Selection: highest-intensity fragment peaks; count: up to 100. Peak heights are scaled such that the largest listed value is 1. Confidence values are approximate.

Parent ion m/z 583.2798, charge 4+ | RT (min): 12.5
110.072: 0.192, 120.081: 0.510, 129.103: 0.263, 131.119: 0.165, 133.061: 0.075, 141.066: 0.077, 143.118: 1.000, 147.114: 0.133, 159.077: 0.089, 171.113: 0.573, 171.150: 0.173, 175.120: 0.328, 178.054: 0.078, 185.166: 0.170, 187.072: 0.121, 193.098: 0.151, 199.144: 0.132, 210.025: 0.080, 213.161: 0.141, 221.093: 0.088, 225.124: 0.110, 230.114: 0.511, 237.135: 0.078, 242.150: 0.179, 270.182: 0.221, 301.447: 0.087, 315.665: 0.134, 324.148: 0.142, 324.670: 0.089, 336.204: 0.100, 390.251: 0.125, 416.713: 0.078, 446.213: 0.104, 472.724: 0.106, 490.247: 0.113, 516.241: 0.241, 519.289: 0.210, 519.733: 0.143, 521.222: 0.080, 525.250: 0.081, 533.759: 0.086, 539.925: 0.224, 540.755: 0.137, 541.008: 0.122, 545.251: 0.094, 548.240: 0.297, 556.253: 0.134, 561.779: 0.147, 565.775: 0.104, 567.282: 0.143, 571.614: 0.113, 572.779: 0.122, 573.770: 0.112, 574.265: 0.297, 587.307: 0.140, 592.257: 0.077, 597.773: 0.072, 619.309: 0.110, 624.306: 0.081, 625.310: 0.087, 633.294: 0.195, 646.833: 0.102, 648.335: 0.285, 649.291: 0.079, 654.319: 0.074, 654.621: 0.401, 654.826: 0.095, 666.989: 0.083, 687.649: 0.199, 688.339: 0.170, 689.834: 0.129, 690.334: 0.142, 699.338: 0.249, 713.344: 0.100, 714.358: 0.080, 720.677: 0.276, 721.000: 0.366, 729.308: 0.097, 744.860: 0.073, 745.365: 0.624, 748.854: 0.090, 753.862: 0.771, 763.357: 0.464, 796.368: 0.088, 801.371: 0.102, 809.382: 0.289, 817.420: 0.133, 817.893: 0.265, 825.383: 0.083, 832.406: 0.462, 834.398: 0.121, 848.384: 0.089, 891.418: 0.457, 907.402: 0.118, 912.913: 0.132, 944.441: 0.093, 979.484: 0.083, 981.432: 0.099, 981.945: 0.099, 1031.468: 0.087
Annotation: 175.120: y1; 390.251: y3; 519.289: y4; 648.335: y5; 324.670: y5++; 763.357: y6; 834.398: y7; 891.418: y8; 446.213: y8++; 519.733: y9++; 548.240: y10++; 848.384: y15++; 912.913: y16++; 981.432: y17++; 654.621: y17+++; 687.649: y18+++; 720.677: y19+++; 540.755: y19++++; 171.113: b2; 270.182: b3; 561.779: b10++; 646.833: b12++; 748.854: b14++; 315.665: y5-H2O++; 516.241: y10-CH4SO++; 143.118: a2; 567.282: p-CH4SO++++; 336.204: int VVH; 110.072: Imm-H; 541.008: y19++++ iso1
Plausible peptides: {"AVVVHEKEDDLGM(ox)GADEESKR": "confident, 99%"}
Mods: oxidation on M13
Chemical formula: C95H156N28O38S
Calculated monoisotopic mass: 2329.0856 Da
Intensity explained: 39%
Cleavages seen: 15 of 20
From protein: Extracellular superoxide dismutase [Cu-Zn] (sod3a, A5PLA4)
Organism: Danio rerio
Precursor neutral mass: 2329.090 Da

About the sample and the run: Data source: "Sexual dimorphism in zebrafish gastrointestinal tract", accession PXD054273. The sample was sourced from Danio rerio. Experimental condition: material: gastrointestinal tract. Digested with trypsin. Spectra were recorded on Q Exactive HF using HCD fragmentation.